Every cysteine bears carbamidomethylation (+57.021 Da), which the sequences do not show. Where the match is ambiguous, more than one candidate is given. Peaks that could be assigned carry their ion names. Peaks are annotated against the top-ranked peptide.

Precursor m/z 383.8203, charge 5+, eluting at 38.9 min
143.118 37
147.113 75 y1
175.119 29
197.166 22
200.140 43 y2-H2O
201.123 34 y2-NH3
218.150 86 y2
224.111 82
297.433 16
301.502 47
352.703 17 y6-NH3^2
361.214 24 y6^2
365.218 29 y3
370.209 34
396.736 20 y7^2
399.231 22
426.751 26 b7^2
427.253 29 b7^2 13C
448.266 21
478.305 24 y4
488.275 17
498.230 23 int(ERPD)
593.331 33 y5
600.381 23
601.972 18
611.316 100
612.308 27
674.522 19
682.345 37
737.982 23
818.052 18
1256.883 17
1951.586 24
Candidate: IKIERPDAEAAKDIFAK
Confidence: 99%
PTMs: none | Matched intensity: 42% | Bonds covered: 8 of 16 | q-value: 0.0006 | Source protein: AAA ATPase forming ring-shaped complexes (arc, A0ABY6I318) | Precursor neutral mass: 1914.065 Da | Order taken from the database: I1-D7, A8-A10

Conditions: The sample was prepared from Streptomyces peucetius subsp. caesius. Proteolysis was carried out with trypsin. Measured on Q Exactive HF (HCD).